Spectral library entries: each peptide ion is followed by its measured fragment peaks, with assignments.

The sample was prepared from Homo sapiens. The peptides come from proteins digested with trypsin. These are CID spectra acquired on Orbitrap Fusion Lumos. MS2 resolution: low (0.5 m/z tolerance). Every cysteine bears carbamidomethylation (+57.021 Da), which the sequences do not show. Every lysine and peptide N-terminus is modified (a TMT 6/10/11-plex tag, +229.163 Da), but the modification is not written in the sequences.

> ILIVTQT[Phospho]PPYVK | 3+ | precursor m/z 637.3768
240.1=3
311.3=3
339.3=3
368.2=5
376.3=33 (y1)
377.2=6 (y1 M+1)
385.2=2
391.3=3
408.0=3
416.8=100 (y5++)
440.3=3
441.8=2
456.3=2 (b2)
457.5=3
458.4=19 (y6-H3PO4++)
468.4=27
471.4=2
473.3=14
474.2=4
475.3=20 (y2)
476.3=2 (y2 M+1)
482.1=7
490.9=12 (b7-H3PO4++)
498.4=3
500.7=4
505.2=2
507.3=5 (y6++)
510.0=3
511.3=2
514.0=5
516.7=3
517.7=2
524.2=2
525.2=3
530.3=6
530.9=8 (b7-H2O++)
538.1=2
539.3=16 (b8-H3PO4++)
540.4=3
544.4=2
553.1=2
562.9=3
569.4=8 (b3)
570.4=3 (b3 M+1)
571.3=8 (y7++)
578.8=6
579.6=10
584.2=7
586.3=2
588.4=6
593.0=34
598.2=4
609.4=3
612.7=4
613.7=3
617.3=2
619.3=17
620.3=5
621.9=20 (y8++)
623.2=4
625.6=17
628.3=24
655.4=2
661.0=3
668.4=19 (b4)
669.4=7
670.2=7
671.2=3
676.2=5
695.2=4
701.8=2
704.5=8
709.4=9 (b10-H2O++)
710.6=2
718.6=18
735.4=25 (y4)
754.0=3
758.9=9 (b11-H2O++)
767.9=25 (b11++)
769.4=9 (b5)
770.4=2 (b5 M+1)
815.4=3 (y5-NH3)
832.3=14
833.4=2
843.8=2
844.6=96
845.7=3
879.5=3
897.5=11 (b6)
898.5=2 (b6 M+1)
914.4=2
915.3=4
935.4=14
936.4=2
962.7=9
980.4=23
981.6=4
1018.4=5
1060.4=3
1078.4=4
Estimated probability: 0.99